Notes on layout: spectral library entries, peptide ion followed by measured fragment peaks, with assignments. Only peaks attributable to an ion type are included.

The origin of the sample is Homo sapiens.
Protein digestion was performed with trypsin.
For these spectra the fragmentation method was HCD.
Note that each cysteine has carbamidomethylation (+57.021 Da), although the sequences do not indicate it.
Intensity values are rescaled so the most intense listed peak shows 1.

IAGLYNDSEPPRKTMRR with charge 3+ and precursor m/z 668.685
mz:136.076 ab:0.18 Y immonium
mz:157.133 ab:0.33 a2+
mz:175.119 ab:0.46 y1+
mz:185.128 ab:0.35 b2+
mz:242.150 ab:0.64 b3+
mz:327.238 ab:0.28 a4+
mz:355.234 ab:0.08 b4+
mz:405.213 ab:0.08 internal-AGLY
mz:512.798 ab:0.06 y8-NH3++
mz:521.308 ab:0.55 y8++
mz:607.314 ab:0.26 y15+++
mz:629.344 ab:0.42 y10++
mz:630.992 ab:0.23 y16+++
mz:663.009 ab:0.11 precursor-NH3+++
mz:678.346 ab:0.07 y11-NH3++
mz:686.858 ab:0.18 y11++
mz:734.878 ab:0.09 y12-H2O++
mz:735.367 ab:0.17 y12-NH3++
mz:743.879 ab:0.55 y12++
mz:747.365 ab:0.10 b7+
mz:816.406 ab:0.15 y13-H2O++
mz:816.902 ab:0.26 y13-NH3++
mz:825.411 ab:1.00 y13++
mz:881.949 ab:0.11 y14++
mz:901.461 ab:0.16 y15-H2O++
mz:901.956 ab:0.28 y15-NH3++
mz:910.465 ab:0.85 y15++
mz:936.974 ab:0.12 y16-H2O++
mz:945.983 ab:0.51 y16++
Reliability: confident